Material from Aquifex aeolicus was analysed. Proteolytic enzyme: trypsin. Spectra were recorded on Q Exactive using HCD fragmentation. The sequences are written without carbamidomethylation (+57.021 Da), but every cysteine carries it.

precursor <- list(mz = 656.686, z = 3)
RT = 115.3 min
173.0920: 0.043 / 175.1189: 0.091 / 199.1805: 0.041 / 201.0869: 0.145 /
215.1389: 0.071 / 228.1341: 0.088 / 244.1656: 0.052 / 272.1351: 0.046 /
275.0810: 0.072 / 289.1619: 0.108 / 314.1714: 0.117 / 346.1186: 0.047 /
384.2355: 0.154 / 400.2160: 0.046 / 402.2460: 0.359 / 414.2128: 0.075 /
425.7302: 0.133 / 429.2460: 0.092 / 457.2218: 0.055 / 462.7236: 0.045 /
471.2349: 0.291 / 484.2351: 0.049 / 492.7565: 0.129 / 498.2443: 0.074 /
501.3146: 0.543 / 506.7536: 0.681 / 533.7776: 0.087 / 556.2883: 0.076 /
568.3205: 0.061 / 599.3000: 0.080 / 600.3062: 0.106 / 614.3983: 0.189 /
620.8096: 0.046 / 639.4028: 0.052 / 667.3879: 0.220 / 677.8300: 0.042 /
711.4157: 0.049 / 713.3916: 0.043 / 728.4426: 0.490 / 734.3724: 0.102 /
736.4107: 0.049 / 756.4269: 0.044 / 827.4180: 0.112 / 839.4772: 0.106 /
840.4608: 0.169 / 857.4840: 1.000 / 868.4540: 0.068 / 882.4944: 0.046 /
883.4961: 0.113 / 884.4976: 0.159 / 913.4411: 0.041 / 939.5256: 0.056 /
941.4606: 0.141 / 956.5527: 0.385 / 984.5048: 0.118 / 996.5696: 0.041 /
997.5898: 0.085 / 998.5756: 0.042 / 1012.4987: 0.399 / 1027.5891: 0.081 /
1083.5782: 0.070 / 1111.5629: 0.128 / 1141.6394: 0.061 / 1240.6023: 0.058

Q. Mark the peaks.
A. 175.12 (y1), 289.16 (y2), 402.25 (y3), 501.31 (y4), 614.40 (y5), 728.44 (y6), 857.48 (y7), 429.25 (y7++), 956.55 (y8), 1027.59 (y9), 1141.64 (y10), 228.13 (b2), 384.24 (b3), 568.32 (b5), 667.39 (b6), 827.42 (b7), 414.21 (b7++), 941.46 (b8), 471.23 (b8++), 1012.50 (b9), 506.75 (b9++), 1111.56 (b10), 556.29 (b10++), 1240.60 (b11), 620.81 (b11++), 677.83 (b12++), 734.37 (b13++), 272.14 (y2-NH3), 711.42 (y6-NH3), 839.48 (y7-H2O), 939.53 (y8-NH3), 462.72 (b8-NH3++), 498.24 (b9-NH3++), 984.50 (a9), 1083.58 (a10), 275.08 (int CN), 346.12 (int CNA)

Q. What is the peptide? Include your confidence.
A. VQRPSVCNAVENLVINR, probability 99%

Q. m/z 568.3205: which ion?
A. The signal at m/z 568.3205 is annotated b5: the first 5 residues (VQRPS), charge 1+.